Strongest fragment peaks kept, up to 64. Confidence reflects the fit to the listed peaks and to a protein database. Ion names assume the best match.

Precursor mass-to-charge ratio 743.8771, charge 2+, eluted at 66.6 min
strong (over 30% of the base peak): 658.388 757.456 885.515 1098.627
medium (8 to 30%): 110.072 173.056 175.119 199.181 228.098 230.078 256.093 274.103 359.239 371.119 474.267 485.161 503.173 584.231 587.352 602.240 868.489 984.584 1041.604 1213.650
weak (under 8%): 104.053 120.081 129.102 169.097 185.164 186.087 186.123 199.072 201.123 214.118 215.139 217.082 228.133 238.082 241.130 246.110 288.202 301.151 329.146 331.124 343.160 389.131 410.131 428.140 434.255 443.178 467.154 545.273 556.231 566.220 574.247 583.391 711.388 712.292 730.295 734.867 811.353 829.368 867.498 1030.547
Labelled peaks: b2 = 173.056, y1 = 175.119, int. TD-H2O = 199.072, int. GGV = 214.118, int. TD = 217.082, int. VQ = 228.133, int. DGG = 230.078, a3 = 246.110, b3-H2O = 256.093, b3 = 274.103, y2 = 288.202, int. DGGV = 329.146, int. GTDG = 331.124, y3 = 359.239, b4-H2O = 371.119, b4 = 389.131, b5-H2O = 428.140, y8-H2O^2 = 434.255, y4 = 474.267, b6-H2O = 485.161, b6 = 503.173, a7 = 574.247, b7-H2O = 584.231, y5 = 587.352, b7 = 602.240, y6 = 658.388, b8-H2O = 712.292, b8 = 730.295, precursor-H2O^2 = 734.867, y7 = 757.456, b9-H2O = 811.353, b9 = 829.368, y8-H2O = 867.498, y8-NH3 = 868.489, y8 = 885.515, y9 = 984.584, y10 = 1041.604, y11 = 1098.627, y12 = 1213.650
Best hit: N[Deamidated]GTDGGVQVALDAIR (prob. 99%)
Modifications: deamidation on N1 | Formula: C61H103N19O24 | Precursor error: -1.8 ppm | Intensity explained: 82% | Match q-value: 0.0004 | From protein: Phospho-2-dehydro-3-deoxyheptonate aldolase (Pden_4791, A1BBF8) | Observed mass: 1485.740 Da

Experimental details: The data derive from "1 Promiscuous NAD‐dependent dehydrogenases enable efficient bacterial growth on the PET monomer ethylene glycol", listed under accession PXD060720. The sample under study is from Paracoccus denitrificans SD1. Conditions of this sample: material: cells. The proteins underwent trypsin digestion. The instrument in this experiment was Orbitrap Exploris 480; ions were fragmented by HCD.